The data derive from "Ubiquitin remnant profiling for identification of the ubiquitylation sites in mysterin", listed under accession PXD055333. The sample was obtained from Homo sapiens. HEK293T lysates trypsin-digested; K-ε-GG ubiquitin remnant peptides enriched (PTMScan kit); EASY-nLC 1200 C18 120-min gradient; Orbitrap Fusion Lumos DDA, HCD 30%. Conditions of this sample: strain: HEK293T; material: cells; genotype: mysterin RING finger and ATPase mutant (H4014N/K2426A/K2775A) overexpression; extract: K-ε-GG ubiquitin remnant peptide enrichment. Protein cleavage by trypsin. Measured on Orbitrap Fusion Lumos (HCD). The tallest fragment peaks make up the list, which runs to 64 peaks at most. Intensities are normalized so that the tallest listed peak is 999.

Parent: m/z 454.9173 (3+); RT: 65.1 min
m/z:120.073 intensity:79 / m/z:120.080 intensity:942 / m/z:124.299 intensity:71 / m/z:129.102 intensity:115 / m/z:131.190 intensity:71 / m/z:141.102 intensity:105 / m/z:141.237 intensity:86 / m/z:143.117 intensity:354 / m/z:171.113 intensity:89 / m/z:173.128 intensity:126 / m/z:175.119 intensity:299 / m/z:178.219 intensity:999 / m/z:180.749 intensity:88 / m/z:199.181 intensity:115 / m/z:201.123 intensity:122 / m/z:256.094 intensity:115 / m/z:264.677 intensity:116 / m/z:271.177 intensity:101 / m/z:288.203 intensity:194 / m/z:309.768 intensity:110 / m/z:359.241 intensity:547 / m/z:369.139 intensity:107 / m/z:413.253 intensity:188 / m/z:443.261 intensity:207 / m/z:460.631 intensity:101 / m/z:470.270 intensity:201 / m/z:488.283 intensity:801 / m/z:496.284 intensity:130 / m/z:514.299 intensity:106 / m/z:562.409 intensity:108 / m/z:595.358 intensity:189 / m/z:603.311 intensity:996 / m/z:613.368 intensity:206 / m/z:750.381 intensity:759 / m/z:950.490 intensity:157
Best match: GLK[+114.0429]TVFDEAIR
Probability correct: 99%
Precursor mass error: -0.2 ppm
Matched intensity: 74%
Backbone bonds with an ion: 9 of 10
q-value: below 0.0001
Neutral mass: 1361.730 Da
Assigned peaks: {"120.080": "immonium F", "143.117": "a2", "171.113": "b2", "173.128": "int TV-CO", "175.119": "y1", "201.123": "int TV", "271.177": "y2-NH3", "288.203": "y2", "359.241": "y3", "413.253": "b3", "443.261": "int K[+114.0429]TV", "470.270": "y4-H2O", "488.283": "y4", "496.284": "b4-H2O", "514.299": "b4", "595.358": "b5-H2O", "603.311": "y5", "613.368": "b5", "750.381": "y6", "950.490": "y8"}